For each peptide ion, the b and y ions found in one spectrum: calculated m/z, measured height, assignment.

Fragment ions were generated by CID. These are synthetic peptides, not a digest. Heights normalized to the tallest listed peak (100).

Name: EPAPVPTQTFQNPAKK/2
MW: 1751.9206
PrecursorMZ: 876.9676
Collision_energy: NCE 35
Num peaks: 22
275.208 1 y2
443.298 10 y4
494.261 3 b5
557.341 7 y5
630.341 27 y11^2
685.399 4 y6
728.401 39 y13^2
763.920 21 y14^2
803.915 3 b15^2
812.446 46 y15^2
820.420 2 b8
832.468 6 y7
933.515 7 y8
1061.574 4 y9
1162.621 2 y10
1196.595 1 b11
1259.674 100 y11
1310.638 4 b12
1358.743 1 y12
1455.795 4 y13
1478.727 1 b14
1606.822 2 b15

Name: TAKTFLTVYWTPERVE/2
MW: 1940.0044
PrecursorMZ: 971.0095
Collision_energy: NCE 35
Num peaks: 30
301.187 2 b3
402.235 4 b4
403.230 5 y3
532.273 2 y4
540.261 2 y8^2
549.303 5 b5
606.327 1 b10^2
629.325 63 y5
662.387 19 b6
730.373 52 y6
763.435 11 b7
769.898 2 b13^2
770.396 1 y12^2
820.920 2 y13^2
847.949 12 b14^2
862.503 32 b8
884.967 29 y14^2
897.483 23 b15^2
916.452 49 y7
920.486 4 y15^2
1025.567 17 b9
1079.516 100 y8
1178.584 33 y9
1211.646 27 b10
1279.632 55 y10
1312.694 33 b11
1392.716 25 y11
1538.789 3 b13
1539.784 20 y12
1640.832 19 y13

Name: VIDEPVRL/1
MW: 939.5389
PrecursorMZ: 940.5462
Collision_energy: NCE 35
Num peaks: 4
484.324 42 y4
613.367 100 y5
728.394 3 y6
809.452 10 b7

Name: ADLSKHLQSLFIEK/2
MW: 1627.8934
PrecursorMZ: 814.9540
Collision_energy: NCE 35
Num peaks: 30
276.155 7 y2
300.155 2 b3
387.187 10 b4
389.239 7 y3
515.282 7 b5
536.308 17 y4
547.304 2 b10^2
557.816 7 y9^2
620.838 8 b11^2
621.864 11 y10^2
649.392 8 y5
652.341 2 b6
665.380 18 y11^2
677.380 12 b12^2
721.922 100 y12^2
736.424 22 y6
741.901 23 b13^2
765.425 21 b7
779.435 5 y13^2
864.483 23 y7
893.484 16 b8
977.567 43 y8
980.516 5 b9
1093.600 16 b10
1114.625 92 y9
1240.668 12 b11
1242.720 7 y10
1329.753 3 y11
1353.753 17 b12
1482.795 6 b13

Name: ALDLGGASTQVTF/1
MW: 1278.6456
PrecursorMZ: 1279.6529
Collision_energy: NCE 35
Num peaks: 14
527.282 1 b6
598.320 7 b7
682.341 4 y6
685.352 8 b8
753.378 2 y7
786.399 8 b9
810.399 5 y8
867.421 9 y9
914.458 30 b10
980.505 8 y10
1013.526 100 b11
1095.532 7 y11
1114.574 47 b12
1208.616 1 y12

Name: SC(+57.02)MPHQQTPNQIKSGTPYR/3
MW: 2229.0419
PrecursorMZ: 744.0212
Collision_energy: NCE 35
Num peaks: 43
248.070 11 b2
268.645 3 y4^2
297.156 2 y5^2
338.182 2 y2
340.672 4 y6^2
371.144 2 b6^2
379.110 4 b3
404.719 4 y7^2
435.235 9 y3
461.261 2 y8^2
476.163 2 b4
485.697 1 b8^2
525.291 3 y9^2
534.224 15 b9^2
536.283 3 y4
582.312 4 y10^2
591.245 3 b10^2
593.304 19 y5
613.222 15 b5
630.838 31 y11^2
655.274 15 b11^2
680.336 58 y6
681.362 41 y12^2
711.816 53 b12^2
775.864 3 b13^2
808.431 29 y7
809.421 26 y14^2
819.380 6 b14^2
869.339 17 b7
877.950 16 y15^2
898.414 13 b16^2
921.515 13 y8
926.477 100 y16^2
946.941 8 b17^2
970.387 15 b8
991.997 27 y17^2
1028.472 9 b18^2
1049.574 3 y9
1163.617 2 y10
1181.483 3 b10
1260.670 7 y11
1309.541 2 b11
1422.625 5 b12

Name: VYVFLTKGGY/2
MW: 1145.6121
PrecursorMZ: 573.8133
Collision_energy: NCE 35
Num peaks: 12
263.139 49 b2
362.207 26 b3
424.219 1 y4
442.747 11 y8^2
509.276 10 b4
524.279 5 y9^2
525.267 24 y5
622.360 18 b5
638.351 29 y6
785.419 81 y7
884.488 100 y8
1047.551 3 y9

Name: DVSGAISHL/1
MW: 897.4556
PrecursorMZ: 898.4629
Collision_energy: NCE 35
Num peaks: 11
269.161 12 y2
356.193 49 y3
430.193 16 b5
469.277 13 y4
540.314 10 y5
543.277 8 b6
597.336 12 y6
630.309 10 b7
684.367 35 y7
767.368 100 b8
783.436 27 y8

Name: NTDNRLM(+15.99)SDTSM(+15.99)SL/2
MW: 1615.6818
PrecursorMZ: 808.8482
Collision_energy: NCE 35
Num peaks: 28
366.169 2 y3
431.198 2 b7^2
445.168 1 b4
453.201 6 y4
532.227 2 b9^2
554.249 6 y5
582.751 1 b10^2
586.768 100 y10^2
601.269 6 b5
626.267 2 b11^2
669.276 5 y6
699.785 12 b12^2
701.303 4 y12^2
714.353 12 b6
743.301 28 b13^2
751.827 4 y13^2
756.308 13 y7
861.388 21 b7
903.343 6 y8
948.420 6 b8
1016.427 4 y9
1063.447 11 b9
1164.495 13 b10
1172.529 2 y10
1251.527 8 b11
1286.572 2 y11
1398.562 1 b12
1401.599 1 y12

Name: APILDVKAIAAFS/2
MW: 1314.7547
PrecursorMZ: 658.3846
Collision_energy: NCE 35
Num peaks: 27
253.118 23 y2
282.181 7 b3
324.155 8 y3
369.231 1 b7^2
395.193 23 y4
403.742 1 y8^2
461.292 2 b9^2
496.811 6 b10^2
508.277 5 y5
510.292 19 b5
517.798 1 y10^2
532.329 22 b11^2
574.340 3 y11^2
579.314 3 y6
605.863 100 b12^2
609.361 26 b6
622.866 13 y12^2
707.409 13 y7
737.456 6 b7
806.477 16 y8
808.493 9 b8
921.504 84 y9
992.614 26 b10
1034.588 18 y10
1063.651 68 b11
1147.672 6 y11
1210.719 1 b12

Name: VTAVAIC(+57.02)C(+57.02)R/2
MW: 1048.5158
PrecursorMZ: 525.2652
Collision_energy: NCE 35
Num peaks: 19
175.119 27 y1
201.123 20 b2
272.160 16 b3
304.636 4 y4^2
335.150 12 y2
340.154 8 y5^2
371.229 35 b4
389.689 6 y6^2
425.207 86 y7^2
442.266 41 b5
475.731 24 y8^2
495.180 80 y3
555.350 24 b6
608.264 69 y4
679.301 100 y5
715.381 8 b7
778.370 29 y6
849.407 35 y7
875.411 10 b8

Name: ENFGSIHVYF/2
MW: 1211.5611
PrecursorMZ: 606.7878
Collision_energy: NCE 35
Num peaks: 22
244.093 11 b2
329.150 36 y2
339.684 5 y5^2
391.161 7 b3
393.182 3 b7^2
411.711 3 y7^2
428.218 5 y3
442.717 58 b8^2
448.183 3 b4
485.245 19 y8^2
524.248 100 b9^2
535.215 5 b5
542.267 9 y9^2
565.277 38 y4
648.299 5 b6
678.361 25 y5
765.393 19 y6
785.358 7 b7
822.414 42 y7
884.426 20 b8
969.483 27 y8
1047.489 46 b9